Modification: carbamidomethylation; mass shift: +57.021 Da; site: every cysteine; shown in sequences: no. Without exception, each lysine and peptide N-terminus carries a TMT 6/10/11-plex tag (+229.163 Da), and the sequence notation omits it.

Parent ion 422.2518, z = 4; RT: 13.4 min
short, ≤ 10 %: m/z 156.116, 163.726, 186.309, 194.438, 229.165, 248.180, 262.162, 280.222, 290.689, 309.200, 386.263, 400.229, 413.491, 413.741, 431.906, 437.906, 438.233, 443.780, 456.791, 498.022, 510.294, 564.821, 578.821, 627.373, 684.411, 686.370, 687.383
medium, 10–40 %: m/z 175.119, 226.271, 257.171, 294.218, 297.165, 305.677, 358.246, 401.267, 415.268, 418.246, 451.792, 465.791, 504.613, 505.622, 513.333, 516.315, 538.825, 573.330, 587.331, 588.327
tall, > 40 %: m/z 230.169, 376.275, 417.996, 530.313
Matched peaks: y1 +K = 376.275, y2 +H = 513.333, y2++ = 257.171, y3 +N = 627.373, b1++ +K = 294.218, b2++ +Q = 358.246, b3++ +N = 415.268, b4++ +T = 465.791, b5++ +E = 530.313, b6++ +N = 587.331, y3-NH3++ = 305.677, b4-H2O++ = 456.791, b6-NH3++ = 578.821, p-NH3++++ = 417.996, whole tag = 230.169, p-NH3++++ isotope = 418.246
Sequence: KQNTENHK [confident, 99%]
Calculated mass: 1684.9829 Da | Mass error: -2.8 ppm | Intensity explained: 60% | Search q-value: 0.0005 | Species: Homo sapiens

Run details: Origin (species): Homo sapiens. Recorded for this sample: strain: SaOS-2; material: osteosarcoma cells; tmt mix: MST4 overexpression and empty vector control, three replicates each. Enzyme: trypsin. Precursors were fragmented using HCD; instrument: Orbitrap Fusion.